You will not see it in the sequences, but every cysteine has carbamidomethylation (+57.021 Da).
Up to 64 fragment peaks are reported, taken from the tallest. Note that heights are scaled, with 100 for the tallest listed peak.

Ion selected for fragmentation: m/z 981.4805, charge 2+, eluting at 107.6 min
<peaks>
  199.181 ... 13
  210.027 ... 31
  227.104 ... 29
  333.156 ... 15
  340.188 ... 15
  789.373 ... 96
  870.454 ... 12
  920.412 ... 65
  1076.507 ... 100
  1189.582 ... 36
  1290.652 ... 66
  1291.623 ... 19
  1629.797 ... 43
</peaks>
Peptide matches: {"FGQPEITLGVMPGMGGSQR": "fairly confident, 90%"}
Mods: none
Elemental formula: C84H136N24O26S2
Calculated monoisotopic mass: 1960.9499 Da
Matched intensity: 86%
Bond coverage: 6 of 18
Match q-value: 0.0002
Measured neutral mass: 1960.946 Da
Order not shown by the fragments: F1-Q3, P4-I6, G9-V10, P12-R19
Annotated peaks:
<peaks>
  199.181 ... 13 = ?
  210.027 ... 31 = ?
  227.104 ... 29 = PE internal
  333.156 ... 15 = b3
  340.188 ... 15 = PEI internal
  789.373 ... 96 = y8
  870.454 ... 12 = ?
  920.412 ... 65 = y9
  1076.507 ... 100 = y11
  1189.582 ... 36 = y12
  1290.652 ... 66 = y13
  1291.623 ... 19 = ?
  1629.797 ... 43 = y16
</peaks>

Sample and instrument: Protease: trypsin. Measurements were performed with Q Exactive as the instrument.